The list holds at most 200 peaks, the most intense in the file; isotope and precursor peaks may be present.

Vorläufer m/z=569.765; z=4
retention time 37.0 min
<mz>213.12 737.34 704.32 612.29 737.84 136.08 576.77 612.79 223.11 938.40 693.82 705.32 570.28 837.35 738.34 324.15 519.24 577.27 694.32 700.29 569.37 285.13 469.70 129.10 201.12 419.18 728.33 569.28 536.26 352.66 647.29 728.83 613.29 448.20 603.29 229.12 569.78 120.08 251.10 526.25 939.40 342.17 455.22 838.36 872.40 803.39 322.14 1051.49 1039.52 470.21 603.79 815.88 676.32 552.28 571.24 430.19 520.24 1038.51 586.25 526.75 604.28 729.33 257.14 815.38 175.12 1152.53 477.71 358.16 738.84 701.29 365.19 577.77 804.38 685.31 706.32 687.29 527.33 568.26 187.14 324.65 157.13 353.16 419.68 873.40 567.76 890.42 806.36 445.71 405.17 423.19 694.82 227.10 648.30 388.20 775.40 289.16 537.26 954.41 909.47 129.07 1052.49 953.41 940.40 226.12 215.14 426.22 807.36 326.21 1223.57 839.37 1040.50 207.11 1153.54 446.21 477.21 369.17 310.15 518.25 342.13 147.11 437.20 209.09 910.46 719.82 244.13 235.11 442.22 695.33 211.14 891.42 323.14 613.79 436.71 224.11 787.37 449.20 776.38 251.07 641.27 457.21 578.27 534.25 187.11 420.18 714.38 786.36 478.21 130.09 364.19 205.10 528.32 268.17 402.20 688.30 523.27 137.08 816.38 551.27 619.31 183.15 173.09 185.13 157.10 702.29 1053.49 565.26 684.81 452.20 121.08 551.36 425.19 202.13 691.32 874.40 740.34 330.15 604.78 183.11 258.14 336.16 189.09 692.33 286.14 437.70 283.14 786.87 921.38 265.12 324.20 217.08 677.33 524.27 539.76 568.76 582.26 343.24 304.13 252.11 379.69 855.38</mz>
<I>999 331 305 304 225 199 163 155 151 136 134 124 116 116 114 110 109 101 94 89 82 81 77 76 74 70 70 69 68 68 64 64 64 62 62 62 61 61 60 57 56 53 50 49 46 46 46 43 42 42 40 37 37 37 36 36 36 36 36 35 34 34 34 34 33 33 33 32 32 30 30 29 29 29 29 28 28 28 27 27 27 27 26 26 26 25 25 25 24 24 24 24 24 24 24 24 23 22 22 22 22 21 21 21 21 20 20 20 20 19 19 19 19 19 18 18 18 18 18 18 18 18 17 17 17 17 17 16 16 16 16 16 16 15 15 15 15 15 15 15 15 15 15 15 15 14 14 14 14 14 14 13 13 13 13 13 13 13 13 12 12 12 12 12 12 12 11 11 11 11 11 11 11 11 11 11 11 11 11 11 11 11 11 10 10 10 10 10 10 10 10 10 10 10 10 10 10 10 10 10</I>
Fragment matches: y1 (175.12), y2 (289.16), y3 (426.22), y4 (586.25), y5 (700.29), y6 (837.35), y6^2+ (419.18), y7 (938.40), y7^2+ (469.70), y8 (1051.49), y8^2+ (526.25), y9 (1152.53), y9^2+ (576.77), y10 (1223.57), y10^2+ (612.29), y11^2+ (693.82), y12^2+ (737.34), y14^2+ (815.38), b2 (285.13), b3 (448.20), b4 (519.24), b5 (647.29), b5^2+ (324.15), b6 (704.32), b6^2+ (352.66), b7 (803.39), b7^2+ (402.20), b8 (890.42), b8^2+ (445.71), y7-NH3 (921.38), y9-H2O^2+ (567.76), y10-H2O^2+ (603.29), y11-H2O^2+ (684.81), y11-NH3^2+ (685.31), y12-H2O^2+ (728.33), b3-H2O (430.19), b6-NH3 (687.29), b7-NH3 (786.36), b8-H2O (872.40), b8-H2O^2+ (436.71), b8-NH3^2+ (437.20), a2 (257.14), a6 (676.32), p-H2O^4+ (565.26), int(GV-CO) (129.10), int(GV) (157.10), int(AT) (173.09), int(VS) (187.11), int(TL-CO) (187.14), int(YA-CO) (207.11), int(TL) (215.14), int(SY-CO) (223.11), int(GVS-H2O) (226.12), int(YA) (235.11), int(GVS) (244.13), int(SY) (251.10), int(SYA-H2O) (304.13), int(SYA) (322.14), int(YAT) (336.16), imm(F) (120.08), imm(Y) (136.08), imm(F) isotope (121.08), imm(Y) isotope (137.08), int(SY-CO) isotope (224.11), int(SY) isotope (252.11), a2 isotope (258.14), b2 isotope (286.14), int(SYA) isotope (323.14), b5^2+ isotope (324.65), b6^2+ isotope (353.16), y6^2+ isotope (419.68), y6^2+ 2nd isotope (420.18), b8-NH3^2+ isotope (437.70), b8^2+ isotope (446.21), b3 isotope (449.20), y7^2+ isotope (470.21), b4 isotope (520.24), y8^2+ isotope (526.75), y9-H2O^2+ isotope (568.26), y9-H2O^2+ 2nd isotope (568.76), y9^2+ isotope (577.27), y9^2+ 2nd isotope (577.77), y9^2+ 3rd isotope (578.27), y10-H2O^2+ isotope (603.79), y10-H2O^2+ 2nd isotope (604.28), y10^2+ isotope (612.79), y10^2+ 2nd isotope (613.29), y10^2+ 3rd isotope (613.79), a6 isotope (677.33), y11^2+ isotope (694.32), y11^2+ 2nd isotope (694.82), y11^2+ 3rd isotope (695.33), y5 isotope (701.29), y5 2nd isotope (702.29), b6 isotope (705.32), b6 2nd isotope (706.32), y12-H2O^2+ isotope (728.83), y12-H2O^2+ 2nd isotope (729.33), y12^2+ isotope (737.84), y12^2+ 2nd isotope (738.34), y12^2+ 3rd isotope (738.84), y14^2+ isotope (815.88), y14^2+ 2nd isotope (816.38), y6 isotope (838.36), b8-H2O isotope (873.40), b8-H2O 2nd isotope (874.40), b8 isotope (891.42), y7 isotope (939.40), y7 2nd isotope (940.40), y8 isotope (1052.49), y9 isotope (1153.54)
Ranked matches:
* HFYAQGVSYATLTHNC[Carbamidomethyl]HNR [0.99]
Mods: carbamidomethylation on C16 | Calculated mass: 2275.0341 Da | Share of listed intensity explained: 66% | Backbone bonds with an ion: 17 of 18 | Protein match: Dipeptidase (AO090023000428, Q2UHJ0) | Position in protein: 139-157 | Organism: Aspergillus oryzae | Neutral mass: 2275.031 Da

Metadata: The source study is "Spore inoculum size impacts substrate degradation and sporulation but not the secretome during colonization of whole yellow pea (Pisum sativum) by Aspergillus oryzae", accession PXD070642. The study covers Lathyrus oleraceus and Aspergillus oryzae RIB40. Experimental condition: material: aqueous extract of colonized pea; time: 7 days; medium: whole yellow pea (solid-state fermentation). Proteins were digested with trypsin. MS used: Orbitrap Exploris 480.